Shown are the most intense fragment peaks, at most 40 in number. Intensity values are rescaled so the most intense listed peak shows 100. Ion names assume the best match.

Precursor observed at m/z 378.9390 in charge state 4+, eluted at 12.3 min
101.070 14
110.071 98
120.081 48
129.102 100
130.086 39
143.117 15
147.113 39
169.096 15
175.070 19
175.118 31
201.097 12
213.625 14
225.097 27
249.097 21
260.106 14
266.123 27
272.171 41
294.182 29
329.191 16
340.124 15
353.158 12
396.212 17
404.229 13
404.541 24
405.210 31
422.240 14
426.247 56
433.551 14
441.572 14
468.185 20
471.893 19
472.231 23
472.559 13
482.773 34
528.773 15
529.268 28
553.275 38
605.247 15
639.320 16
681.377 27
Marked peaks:
y1 147.11
y2 294.18
y3 422.24
y4 553.28
y5 681.38
y9^3 404.54
y10^3 433.55
y11^3 471.89
y1-H2O 129.10
y1-NH3 130.09
y3-H2O 404.23
y3-NH3 405.21
y8-NH3^2 529.27
internal-SH 225.10
internal-MQ 260.11
internal-HQ 266.12
internal-DSH 340.12
internal-SHQ 353.16
internal-DSHQ 468.19
imm Q 101.07
imm H 110.07
imm F 120.08
y11^3 iso1 472.23
Sequences that fit: {"VDSHQHQKMQFK": 0.99}
PTMs: none; Molecular formula: C65H101N21O19S; Explained intensity: 66%; Precursor neutral mass: 1511.727 Da; Stretches of unproven order: H4-Q7

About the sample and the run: Sample details: run type: standard. Fragmented by HCD. The sample consists of synthetic peptides.